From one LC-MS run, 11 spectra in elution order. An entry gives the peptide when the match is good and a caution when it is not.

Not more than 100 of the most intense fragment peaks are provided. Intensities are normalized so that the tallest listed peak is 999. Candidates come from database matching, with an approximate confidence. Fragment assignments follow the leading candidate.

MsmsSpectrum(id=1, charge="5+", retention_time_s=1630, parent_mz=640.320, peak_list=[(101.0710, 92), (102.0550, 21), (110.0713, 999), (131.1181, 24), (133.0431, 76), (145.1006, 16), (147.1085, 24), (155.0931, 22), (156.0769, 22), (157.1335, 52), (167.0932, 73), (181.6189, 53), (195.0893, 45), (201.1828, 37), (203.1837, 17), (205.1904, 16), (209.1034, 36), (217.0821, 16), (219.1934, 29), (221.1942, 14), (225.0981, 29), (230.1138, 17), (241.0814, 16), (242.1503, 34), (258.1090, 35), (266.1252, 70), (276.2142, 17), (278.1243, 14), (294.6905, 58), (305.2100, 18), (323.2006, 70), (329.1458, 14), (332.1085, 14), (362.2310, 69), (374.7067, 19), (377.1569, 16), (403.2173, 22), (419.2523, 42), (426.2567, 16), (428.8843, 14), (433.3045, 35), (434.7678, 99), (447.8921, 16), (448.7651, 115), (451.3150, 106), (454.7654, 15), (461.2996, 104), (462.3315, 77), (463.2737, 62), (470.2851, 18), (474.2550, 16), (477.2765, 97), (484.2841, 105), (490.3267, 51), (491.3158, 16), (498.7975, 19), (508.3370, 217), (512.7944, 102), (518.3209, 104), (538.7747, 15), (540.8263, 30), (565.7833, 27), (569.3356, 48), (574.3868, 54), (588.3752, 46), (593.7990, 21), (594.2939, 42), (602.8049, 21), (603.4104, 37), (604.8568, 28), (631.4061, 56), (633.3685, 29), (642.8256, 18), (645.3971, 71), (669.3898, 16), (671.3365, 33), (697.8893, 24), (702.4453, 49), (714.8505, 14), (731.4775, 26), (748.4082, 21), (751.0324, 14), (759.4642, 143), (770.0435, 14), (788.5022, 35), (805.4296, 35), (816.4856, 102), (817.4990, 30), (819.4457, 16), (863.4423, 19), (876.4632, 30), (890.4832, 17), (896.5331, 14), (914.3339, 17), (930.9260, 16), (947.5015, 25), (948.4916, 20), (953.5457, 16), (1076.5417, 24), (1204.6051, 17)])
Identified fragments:
Imm-H	110.0713
y1	451.3150
b7 2+	484.2841
Imm-Q	101.0710
Imm-C(cam)	133.0431
int GHA	266.1252
y2 2+	294.6905
b9 2+	569.3356
y2	588.3752
y1-H2O	433.3045
b10 2+	633.3685
y7-NH3 2+	565.7833
b11 2+	697.8893
y3	748.4082
Imm-E	102.0550
b14 2+	863.4423
y3 2+	374.7067
y8 2+	642.8256
y5	890.4832
y4	819.4457
int TDD	332.1085
int QEA	329.1458
y8 3+	428.8843
b19 3+	770.0435
Peptide call: [iTRAQ8plex]-AGVLQGHAVQETDDTSHQEAAC[Carbamidomethyl]HK[iTRAQ8plex]
Probability correct: 0.90
Other contenders: none found
Modified residues: an iTRAQ 8-plex tag on the N-terminus, carbamidomethylation on C22 and an iTRAQ 8-plex tag on K24; Theoretical neutral mass: 3196.5781 Da; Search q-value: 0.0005; Specificity: one end was not made by the enzyme

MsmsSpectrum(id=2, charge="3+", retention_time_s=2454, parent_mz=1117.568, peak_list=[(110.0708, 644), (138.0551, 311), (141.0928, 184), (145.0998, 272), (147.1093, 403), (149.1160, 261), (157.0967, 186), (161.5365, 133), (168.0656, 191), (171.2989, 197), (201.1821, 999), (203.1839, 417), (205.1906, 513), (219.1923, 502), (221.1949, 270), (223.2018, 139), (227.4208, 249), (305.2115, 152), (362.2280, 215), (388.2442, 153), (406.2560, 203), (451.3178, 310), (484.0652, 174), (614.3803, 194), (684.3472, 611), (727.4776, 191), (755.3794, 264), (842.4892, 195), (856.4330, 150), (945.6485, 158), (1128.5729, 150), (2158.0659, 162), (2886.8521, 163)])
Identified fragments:
Imm-H	110.0708
b3	684.3472
y1	451.3178
b4	755.3794
b1	406.2560
y4	842.4892
y2	614.3803
y3	727.4776
intact tag	305.2115
b5	856.4330
y13 2+	1128.5729
Peptide call: [iTRAQ8plex]-TYDATTHFETTC[Carbamidomethyl]DDIK[iTRAQ8plex]DIYK[iTRAQ8plex] selected as M+1
Probability correct: 0.90
Other contenders: none found
Modified residues: an iTRAQ 8-plex tag on the N-terminus, carbamidomethylation on C12, an iTRAQ 8-plex tag on K16 and an iTRAQ 8-plex tag on K20; Theoretical neutral mass: 3348.6952 Da; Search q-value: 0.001

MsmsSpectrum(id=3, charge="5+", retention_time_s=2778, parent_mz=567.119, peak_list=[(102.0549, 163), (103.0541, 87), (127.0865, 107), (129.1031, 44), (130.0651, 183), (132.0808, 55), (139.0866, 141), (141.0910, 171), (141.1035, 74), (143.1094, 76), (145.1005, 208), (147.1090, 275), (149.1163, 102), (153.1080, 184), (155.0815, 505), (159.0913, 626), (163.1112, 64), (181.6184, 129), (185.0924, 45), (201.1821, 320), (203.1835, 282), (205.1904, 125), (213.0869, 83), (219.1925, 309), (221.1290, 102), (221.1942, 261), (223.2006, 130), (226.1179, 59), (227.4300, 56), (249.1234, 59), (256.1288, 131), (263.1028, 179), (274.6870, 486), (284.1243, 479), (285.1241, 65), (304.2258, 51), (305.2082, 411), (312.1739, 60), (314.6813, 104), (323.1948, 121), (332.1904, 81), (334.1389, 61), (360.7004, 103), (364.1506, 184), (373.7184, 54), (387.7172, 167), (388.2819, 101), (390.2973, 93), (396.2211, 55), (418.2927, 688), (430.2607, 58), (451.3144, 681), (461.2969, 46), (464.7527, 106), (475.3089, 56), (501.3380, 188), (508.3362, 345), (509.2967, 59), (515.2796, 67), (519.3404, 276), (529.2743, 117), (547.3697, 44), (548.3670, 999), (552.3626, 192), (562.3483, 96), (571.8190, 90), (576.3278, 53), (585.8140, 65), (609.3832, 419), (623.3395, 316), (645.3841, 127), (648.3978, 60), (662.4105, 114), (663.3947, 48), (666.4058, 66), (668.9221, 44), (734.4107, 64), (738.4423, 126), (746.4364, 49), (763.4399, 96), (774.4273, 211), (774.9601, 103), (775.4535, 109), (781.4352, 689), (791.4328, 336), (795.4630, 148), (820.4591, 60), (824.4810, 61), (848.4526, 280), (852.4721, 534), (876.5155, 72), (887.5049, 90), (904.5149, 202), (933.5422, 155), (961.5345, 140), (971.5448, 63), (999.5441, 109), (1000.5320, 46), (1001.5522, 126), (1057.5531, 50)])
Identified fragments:
y2	548.3670
b4	781.4352
b1	418.2927
y1	451.3144
b5	852.4721
y2 2+	274.6870
int PGE	284.1243
intact tag	305.2082
b2	519.3404
int EPDK[iTRAQ8plex]	774.4273
int TFD	364.1506
Imm-E	102.0549
y3-NH3	645.3841
int PDK[iTRAQ8plex]ELN	1001.5522
y3-NH3 2+	323.1948
y3	662.4105
b6	999.5441
y8 2+	774.9601
a1	390.2973
y5-NH3	887.5049
b3	666.4058
a6	971.5448
int FDA	334.1389
a5	824.4810
b3-H2O	648.3978
y6 2+	668.9221
Peptide call: [iTRAQ8plex]-ITFDAFPGEPDK[iTRAQ8plex]ELNPK[iTRAQ8plex] selected as M+1
Probability correct: 0.98
Other contenders: none found
Modified residues: an iTRAQ 8-plex tag on the N-terminus, an iTRAQ 8-plex tag on K12 and an iTRAQ 8-plex tag on K17; Theoretical neutral mass: 2829.5681 Da; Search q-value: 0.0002

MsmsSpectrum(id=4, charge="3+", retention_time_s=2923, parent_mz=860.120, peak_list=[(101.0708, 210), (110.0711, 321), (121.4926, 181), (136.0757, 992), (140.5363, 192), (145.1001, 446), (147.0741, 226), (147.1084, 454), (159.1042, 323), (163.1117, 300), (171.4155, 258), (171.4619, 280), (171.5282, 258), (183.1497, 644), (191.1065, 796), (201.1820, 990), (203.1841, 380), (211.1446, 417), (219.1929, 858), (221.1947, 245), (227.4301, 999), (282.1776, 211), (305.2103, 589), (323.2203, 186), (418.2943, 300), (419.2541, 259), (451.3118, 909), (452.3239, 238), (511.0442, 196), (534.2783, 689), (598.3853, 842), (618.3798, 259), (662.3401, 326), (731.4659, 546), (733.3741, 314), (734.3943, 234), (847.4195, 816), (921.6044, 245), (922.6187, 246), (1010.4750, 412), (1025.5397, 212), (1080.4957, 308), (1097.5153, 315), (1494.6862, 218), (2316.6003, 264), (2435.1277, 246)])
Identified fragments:
Imm-Y	136.0757
y1	451.3118
y2	598.3853
b5	847.4195
b2	534.2783
intact tag	305.2103
b6	1010.4750
b3	662.3401
b7	1097.5153
b4	733.3741
b7-NH3	1080.4957
b1	419.2541
y5	921.6044
Imm-Q	101.0708
Peptide call: [iTRAQ8plex]-NDQANYSLNTDDPLIFK[iTRAQ8plex] selected as M+2
Probability correct: 0.95
Other contenders: none found
Modified residues: an iTRAQ 8-plex tag on the N-terminus and an iTRAQ 8-plex tag on K17; Theoretical neutral mass: 2575.3380 Da; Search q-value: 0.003

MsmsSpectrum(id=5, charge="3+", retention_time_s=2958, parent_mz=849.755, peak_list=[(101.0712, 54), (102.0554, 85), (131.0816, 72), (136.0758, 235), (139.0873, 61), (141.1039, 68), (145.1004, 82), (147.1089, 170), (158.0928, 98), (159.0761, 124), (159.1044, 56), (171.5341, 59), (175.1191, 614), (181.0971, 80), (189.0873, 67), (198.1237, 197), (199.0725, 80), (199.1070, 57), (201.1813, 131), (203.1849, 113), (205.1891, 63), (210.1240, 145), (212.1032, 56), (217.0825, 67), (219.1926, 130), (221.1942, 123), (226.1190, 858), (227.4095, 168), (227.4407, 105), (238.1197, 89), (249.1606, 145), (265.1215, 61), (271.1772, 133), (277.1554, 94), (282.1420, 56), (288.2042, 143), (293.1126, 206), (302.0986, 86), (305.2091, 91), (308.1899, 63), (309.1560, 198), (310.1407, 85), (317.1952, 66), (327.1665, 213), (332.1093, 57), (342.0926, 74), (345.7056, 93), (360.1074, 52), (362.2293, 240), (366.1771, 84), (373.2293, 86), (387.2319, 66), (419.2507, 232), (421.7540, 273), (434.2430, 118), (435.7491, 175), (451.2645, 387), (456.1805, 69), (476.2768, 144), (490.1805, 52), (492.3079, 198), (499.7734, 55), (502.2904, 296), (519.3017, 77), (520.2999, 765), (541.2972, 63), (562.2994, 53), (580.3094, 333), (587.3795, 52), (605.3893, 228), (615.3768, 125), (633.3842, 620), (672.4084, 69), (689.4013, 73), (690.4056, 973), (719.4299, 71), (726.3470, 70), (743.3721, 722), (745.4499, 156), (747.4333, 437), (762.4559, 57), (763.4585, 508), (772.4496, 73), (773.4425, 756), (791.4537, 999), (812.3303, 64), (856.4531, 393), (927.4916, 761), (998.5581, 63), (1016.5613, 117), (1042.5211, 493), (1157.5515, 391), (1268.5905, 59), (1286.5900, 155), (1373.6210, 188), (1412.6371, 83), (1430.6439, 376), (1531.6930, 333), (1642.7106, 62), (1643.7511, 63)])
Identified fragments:
b6	791.4537
b5	690.4056
int PQ	226.1190
b3	520.2999
y7	927.4916
b6-H2O	773.4425
y5	743.3721
b4	633.3842
y1	175.1191
a6	763.4585
y8	1042.5211
y6	856.4531
y9	1157.5515
y3	451.2645
y12	1430.6439
y4	580.3094
y13	1531.6930
b3-H2O	502.2904
b1	362.2293
Imm-Y	136.0758
b2	419.2507
a4	605.3893
int TPQ	327.1665
int YE	293.1126
int TPQ-H2O	309.1560
a3	492.3079
int PQ-CO	198.1237
y11	1373.6210
y10	1286.5900
int LY-CO	249.1606
y2	288.2042
y2-NH3	271.1772
b4-H2O	615.3768
int GT	159.0761
y3-NH3	434.2430
b8	1016.5613
y1-NH3	158.0928
int LY	277.1554
int N[Deamidated]DA	302.0986
Imm-E	102.0554
y12-H2O	1412.6371
int SE-H2O	199.0725
int TP-H2O	181.0971
int GT-CO	131.0816
y5-NH3	726.3470
b5-H2O	672.4084
int SE-CO	189.0873
int SE	217.0825
b8-H2O	998.5581
y14-NH3	1642.7106
y10-H2O	1268.5905
int TP	199.1070
int SEN[Deamidated]	332.1093
y4-NH3 2+	282.1420
Imm-Q	101.0712
y4-H2O	562.2994
Peptide call: [iTRAQ8plex]-GGTLGTPQTGSEN[Deamidated]DALYEYLR
Probability correct: 0.99
Other contenders: none found
Modified residues: an iTRAQ 8-plex tag on the N-terminus and deamidation on N13; Theoretical neutral mass: 2546.2443 Da; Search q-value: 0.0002

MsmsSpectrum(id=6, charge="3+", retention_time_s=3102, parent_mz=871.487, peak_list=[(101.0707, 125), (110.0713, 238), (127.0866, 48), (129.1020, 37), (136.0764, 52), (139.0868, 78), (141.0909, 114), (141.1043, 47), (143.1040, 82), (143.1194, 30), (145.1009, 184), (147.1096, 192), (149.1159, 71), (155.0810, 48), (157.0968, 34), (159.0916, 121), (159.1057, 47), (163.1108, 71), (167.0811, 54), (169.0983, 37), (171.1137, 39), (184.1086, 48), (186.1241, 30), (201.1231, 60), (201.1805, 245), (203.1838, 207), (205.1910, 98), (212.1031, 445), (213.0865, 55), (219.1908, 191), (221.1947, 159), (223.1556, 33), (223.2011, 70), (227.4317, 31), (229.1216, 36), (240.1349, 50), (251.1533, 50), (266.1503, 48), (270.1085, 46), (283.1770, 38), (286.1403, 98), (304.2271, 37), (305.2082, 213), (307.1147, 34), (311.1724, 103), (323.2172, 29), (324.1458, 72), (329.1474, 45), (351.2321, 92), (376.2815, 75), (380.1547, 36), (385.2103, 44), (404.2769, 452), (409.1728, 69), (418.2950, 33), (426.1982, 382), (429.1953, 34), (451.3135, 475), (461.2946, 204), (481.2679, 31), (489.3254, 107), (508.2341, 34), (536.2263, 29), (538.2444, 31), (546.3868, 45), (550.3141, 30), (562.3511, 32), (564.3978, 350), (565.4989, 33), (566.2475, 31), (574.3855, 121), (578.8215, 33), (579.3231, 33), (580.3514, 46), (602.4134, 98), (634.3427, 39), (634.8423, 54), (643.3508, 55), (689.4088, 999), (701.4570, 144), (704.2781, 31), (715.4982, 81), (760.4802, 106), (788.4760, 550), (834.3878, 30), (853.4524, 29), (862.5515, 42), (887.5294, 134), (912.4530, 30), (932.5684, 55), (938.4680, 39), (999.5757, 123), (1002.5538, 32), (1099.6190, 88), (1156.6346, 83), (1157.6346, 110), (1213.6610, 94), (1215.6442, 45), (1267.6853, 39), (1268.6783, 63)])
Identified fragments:
b4	689.4088
b5	788.4760
y1	451.3135
b1	404.2769
int PN	212.1031
int DVPN	426.1982
y2	564.3978
Imm-H	110.0713
intact tag	305.2082
b2	461.2946
y3	701.4570
y4	887.5294
Imm-Q	101.0707
b7	999.5757
b3	574.3855
Imm-W	159.0916
y7 isotope	1157.6346
a5	760.4802
int GID	286.1403
b9	1213.6610
y3 2+	351.2321
y6	1099.6190
y7	1156.6346
a1	376.2815
int WH	324.1458
y8-NH3 isotope	1268.6783
int PD	213.0865
y8-NH3 2+ isotope	634.8423
int PN-CO	184.1086
int GP-CO	127.0866
int GP	155.0810
int GPD	270.1085
a3	546.3868
y8-NH3 2+	634.3427
y8-NH3	1267.6853
y7 2+ isotope	579.3231
y7 2+	578.8215
y5	1002.5538
y6 2+	550.3141
Peptide call: [iTRAQ8plex]-VGIDVPNVDIQGPDWHLK[iTRAQ8plex] selected as M+2
Probability correct: 0.95
Other contenders: none found
Modified residues: an iTRAQ 8-plex tag on the N-terminus and an iTRAQ 8-plex tag on K18; Theoretical neutral mass: 2609.4427 Da; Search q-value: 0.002

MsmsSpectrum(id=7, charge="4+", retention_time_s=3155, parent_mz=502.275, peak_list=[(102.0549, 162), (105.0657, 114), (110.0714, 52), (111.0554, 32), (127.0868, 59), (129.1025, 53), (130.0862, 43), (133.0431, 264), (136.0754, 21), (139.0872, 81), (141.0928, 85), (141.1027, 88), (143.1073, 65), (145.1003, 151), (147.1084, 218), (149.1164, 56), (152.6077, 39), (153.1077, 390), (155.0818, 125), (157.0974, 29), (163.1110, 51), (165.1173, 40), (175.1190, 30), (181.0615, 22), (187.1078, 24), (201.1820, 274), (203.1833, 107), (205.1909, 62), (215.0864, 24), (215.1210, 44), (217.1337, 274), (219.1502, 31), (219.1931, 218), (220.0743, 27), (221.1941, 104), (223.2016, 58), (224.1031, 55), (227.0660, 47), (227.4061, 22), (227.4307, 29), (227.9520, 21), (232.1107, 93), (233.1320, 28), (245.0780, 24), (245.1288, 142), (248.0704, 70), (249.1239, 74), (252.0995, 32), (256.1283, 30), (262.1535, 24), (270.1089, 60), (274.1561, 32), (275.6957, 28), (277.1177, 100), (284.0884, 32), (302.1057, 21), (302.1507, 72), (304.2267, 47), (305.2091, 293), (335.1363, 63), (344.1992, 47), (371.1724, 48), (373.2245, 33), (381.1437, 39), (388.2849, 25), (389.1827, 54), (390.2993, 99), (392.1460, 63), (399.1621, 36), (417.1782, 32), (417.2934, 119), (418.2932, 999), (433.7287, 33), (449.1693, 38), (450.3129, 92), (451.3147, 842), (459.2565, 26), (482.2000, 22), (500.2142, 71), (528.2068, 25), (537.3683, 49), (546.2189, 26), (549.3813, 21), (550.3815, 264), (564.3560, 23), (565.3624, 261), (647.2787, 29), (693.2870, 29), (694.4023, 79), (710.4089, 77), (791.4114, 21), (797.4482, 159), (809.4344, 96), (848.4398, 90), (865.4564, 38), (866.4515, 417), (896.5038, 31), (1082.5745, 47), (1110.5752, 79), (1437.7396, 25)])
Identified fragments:
b1	418.2932
y1	451.3147
b5	866.4515
intact tag	305.2091
Imm-C(cam)	133.0431
y2	550.3815
b2	565.3624
Imm-E	102.0549
y4	797.4482
a1	390.2993
b4	809.4344
b5-H2O	848.4398
b7	1110.5752
b3	694.4023
y3	710.4089
int GPF	302.1507
int FEN[Deamidated]	392.1460
int N[Deamidated]GP	270.1089
a2	537.3683
a7	1082.5745
y5	896.5038
y2 2+	275.6957
b4-H2O	791.4114
Peptide call: [iTRAQ8plex]-IFEN[Deamidated]GPFVSC[Carbamidomethyl]VK[iTRAQ8plex]
Probability correct: 0.99
Other contenders: none found
Modified residues: an iTRAQ 8-plex tag on the N-terminus, deamidation on N4, carbamidomethylation on C10 and an iTRAQ 8-plex tag on K12; Theoretical neutral mass: 2005.0804 Da; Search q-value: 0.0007

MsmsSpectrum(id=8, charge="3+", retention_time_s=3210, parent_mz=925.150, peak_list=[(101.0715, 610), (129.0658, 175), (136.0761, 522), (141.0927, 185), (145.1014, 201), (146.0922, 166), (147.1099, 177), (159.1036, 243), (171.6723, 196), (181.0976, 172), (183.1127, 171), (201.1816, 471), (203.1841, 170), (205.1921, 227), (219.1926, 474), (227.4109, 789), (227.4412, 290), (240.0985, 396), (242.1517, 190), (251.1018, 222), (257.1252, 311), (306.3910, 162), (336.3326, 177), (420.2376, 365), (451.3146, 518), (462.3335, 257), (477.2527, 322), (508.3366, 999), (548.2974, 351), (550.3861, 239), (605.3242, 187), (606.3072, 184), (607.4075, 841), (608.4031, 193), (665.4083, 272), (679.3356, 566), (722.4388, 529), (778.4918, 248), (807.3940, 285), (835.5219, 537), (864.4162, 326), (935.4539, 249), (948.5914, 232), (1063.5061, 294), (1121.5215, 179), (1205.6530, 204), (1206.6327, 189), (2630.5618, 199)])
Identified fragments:
Imm-Q	101.0715
b3	679.3356
y4	835.5219
y3	722.4388
Imm-Y	136.0761
y1	451.3146
b1	420.2376
b2	548.2974
b6	1063.5061
b4	807.3940
b5	935.4539
y2	550.3861
y5	948.5914
Peptide call: [iTRAQ8plex]-DQMQQQLNDYEQLLD[Carbamidomethyl]VK[iTRAQ8plex]
Probability correct: 0.65
Other contenders: none of these (prob. 0.35)

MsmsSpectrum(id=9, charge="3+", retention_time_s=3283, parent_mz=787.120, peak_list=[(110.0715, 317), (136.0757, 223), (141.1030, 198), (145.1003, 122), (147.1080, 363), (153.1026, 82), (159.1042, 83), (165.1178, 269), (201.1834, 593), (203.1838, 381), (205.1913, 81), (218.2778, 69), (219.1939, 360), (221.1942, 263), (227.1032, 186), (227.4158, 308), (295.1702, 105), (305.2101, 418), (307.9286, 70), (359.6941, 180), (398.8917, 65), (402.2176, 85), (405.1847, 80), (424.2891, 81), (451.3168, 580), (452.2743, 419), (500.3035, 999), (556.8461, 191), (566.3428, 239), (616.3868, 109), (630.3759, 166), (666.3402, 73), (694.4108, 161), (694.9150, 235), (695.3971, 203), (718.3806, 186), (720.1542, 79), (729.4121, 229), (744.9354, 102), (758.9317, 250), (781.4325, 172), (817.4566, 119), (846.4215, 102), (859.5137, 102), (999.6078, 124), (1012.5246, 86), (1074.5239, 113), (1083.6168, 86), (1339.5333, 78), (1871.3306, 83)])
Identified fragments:
b3 2+	500.3035
y1	451.3168
b1	452.2743
intact tag	305.2101
b7 2+	758.9317
y2	566.3428
b6 2+ isotope	694.9150
y3	729.4121
Imm-Y	136.0757
b4 2+	556.8461
b5 2+	630.3759
b6 2+	694.4108
b3	999.6078
a1	424.2891
Peptide call: [iTRAQ8plex]-FK[iTRAQ8plex]DIFQEIYDK[iTRAQ8plex] selected as M+1
Probability correct: 0.99
Other contenders: none found
Modified residues: an iTRAQ 8-plex tag on the N-terminus, an iTRAQ 8-plex tag on K2 and an iTRAQ 8-plex tag on K11; Theoretical neutral mass: 2357.3399 Da; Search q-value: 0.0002

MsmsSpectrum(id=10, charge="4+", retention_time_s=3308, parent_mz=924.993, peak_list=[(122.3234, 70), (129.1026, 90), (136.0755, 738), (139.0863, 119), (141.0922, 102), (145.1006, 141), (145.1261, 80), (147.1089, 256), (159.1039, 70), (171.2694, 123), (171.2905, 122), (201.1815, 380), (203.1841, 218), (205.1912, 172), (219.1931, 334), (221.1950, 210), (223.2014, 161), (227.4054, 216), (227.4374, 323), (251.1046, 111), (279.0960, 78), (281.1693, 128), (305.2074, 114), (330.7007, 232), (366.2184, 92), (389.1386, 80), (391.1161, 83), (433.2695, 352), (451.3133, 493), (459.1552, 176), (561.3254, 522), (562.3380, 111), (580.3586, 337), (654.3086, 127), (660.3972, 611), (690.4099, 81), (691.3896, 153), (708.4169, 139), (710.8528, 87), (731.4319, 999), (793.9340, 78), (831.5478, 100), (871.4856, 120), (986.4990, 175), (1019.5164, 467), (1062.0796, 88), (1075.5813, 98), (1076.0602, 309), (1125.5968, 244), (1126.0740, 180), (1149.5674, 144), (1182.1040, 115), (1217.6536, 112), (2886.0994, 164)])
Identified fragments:
b4	731.4319
Imm-Y	136.0755
b3	660.3972
b2	561.3254
y1	451.3133
b13 2+	1019.5164
b1	433.2695
y2	580.3586
b14 2+	1076.0602
b15 2+	1125.5968
int PMDD	459.1552
y5	986.4990
y3-NH3	691.3896
y6	1149.5674
y3	708.4169
y4	871.4856
b17 2+	1217.6536
y3-H2O	690.4099
int YD	279.0960
Peptide call: [iTRAQ8plex]-QQVAPMDDETGK[iTRAQ8plex]ELVLALYDYQEK[iTRAQ8plex] selected as M+1
Probability correct: 0.99
Other contenders: none found
Modified residues: an iTRAQ 8-plex tag on the N-terminus, an iTRAQ 8-plex tag on K12 and an iTRAQ 8-plex tag on K24; Theoretical neutral mass: 3694.9532 Da; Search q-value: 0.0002

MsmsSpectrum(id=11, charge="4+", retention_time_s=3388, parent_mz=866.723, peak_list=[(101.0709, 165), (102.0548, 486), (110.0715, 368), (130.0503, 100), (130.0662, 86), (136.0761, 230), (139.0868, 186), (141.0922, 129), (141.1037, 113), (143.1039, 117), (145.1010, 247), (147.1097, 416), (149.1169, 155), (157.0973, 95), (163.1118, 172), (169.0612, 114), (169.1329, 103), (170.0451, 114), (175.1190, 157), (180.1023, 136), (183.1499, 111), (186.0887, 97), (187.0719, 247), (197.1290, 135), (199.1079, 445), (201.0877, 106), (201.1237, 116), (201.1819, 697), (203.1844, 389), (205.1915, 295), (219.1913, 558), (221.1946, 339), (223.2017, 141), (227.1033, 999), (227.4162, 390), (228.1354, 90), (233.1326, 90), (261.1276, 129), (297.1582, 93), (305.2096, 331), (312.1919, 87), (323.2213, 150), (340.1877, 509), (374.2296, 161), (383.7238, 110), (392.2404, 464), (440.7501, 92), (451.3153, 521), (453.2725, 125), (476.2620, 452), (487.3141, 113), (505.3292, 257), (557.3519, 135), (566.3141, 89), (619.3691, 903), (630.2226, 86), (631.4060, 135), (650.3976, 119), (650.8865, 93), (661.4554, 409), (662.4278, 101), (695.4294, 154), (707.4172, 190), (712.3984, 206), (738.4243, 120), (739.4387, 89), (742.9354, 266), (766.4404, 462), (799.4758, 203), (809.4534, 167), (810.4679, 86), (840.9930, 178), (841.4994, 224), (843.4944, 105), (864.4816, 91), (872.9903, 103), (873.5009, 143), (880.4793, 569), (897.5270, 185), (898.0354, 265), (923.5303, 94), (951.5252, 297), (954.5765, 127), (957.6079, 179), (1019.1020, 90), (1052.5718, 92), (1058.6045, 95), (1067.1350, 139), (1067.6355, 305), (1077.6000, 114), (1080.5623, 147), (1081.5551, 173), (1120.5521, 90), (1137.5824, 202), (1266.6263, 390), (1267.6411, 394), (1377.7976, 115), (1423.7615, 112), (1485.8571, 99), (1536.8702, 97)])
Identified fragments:
b3	619.3691
b5	880.4793
y1	451.3153
int PEL	340.1877
Imm-E	102.0548
b1	392.2404
b4	766.4404
y3	661.4554
b9	1266.6263
b6	951.5252
y10 2+	742.9354
b2	505.3292
y12-CH4SO 2+ isotope	841.4994
y11 2+	799.4758
b8	1137.5824
y9 2+	707.4172
y6	957.6079
y12-CH4SO 2+	840.9930
Imm-Q	101.0709
b7	1080.5623
y7 2+	557.3519
int PELL	453.2725
y8 2+	650.3976
b2-H2O	487.3141
y12 2+	872.9903
a6	923.5303
int PAQ	297.1582
a7	1052.5718
y12-NH3 2+	864.4816
b8-NH3	1120.5521
Peptide call: [iTRAQ8plex]-SLNFNAEGEPELLM[Oxidation]LANWRPAQPLK[iTRAQ8plex] selected as M+1
Probability correct: 0.90
Other contenders: [iTRAQ8plex]-SLNFNAEGEP[Oxidation]ELLMLANWRPAQPLK[iTRAQ8plex] selected as M+1 (prob. 0.05)
The site of the modification is ambiguous.
Modified residues: an iTRAQ 8-plex tag on the N-terminus, oxidation on M14 and an iTRAQ 8-plex tag on K25; Theoretical neutral mass: 3461.8591 Da; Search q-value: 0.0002

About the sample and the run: In terms of species, the sample is from Capra hircus. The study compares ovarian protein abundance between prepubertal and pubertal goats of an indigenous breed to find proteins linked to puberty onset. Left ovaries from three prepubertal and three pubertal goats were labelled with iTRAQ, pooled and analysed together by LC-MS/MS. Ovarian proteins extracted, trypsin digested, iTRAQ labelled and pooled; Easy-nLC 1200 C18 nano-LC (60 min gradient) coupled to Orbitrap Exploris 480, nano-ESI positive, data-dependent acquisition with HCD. Conditions of this sample: strain: Anhui white goat; material: ovary; itraq mix: prepubertal and pubertal ovaries. The digesting enzyme was trypsin.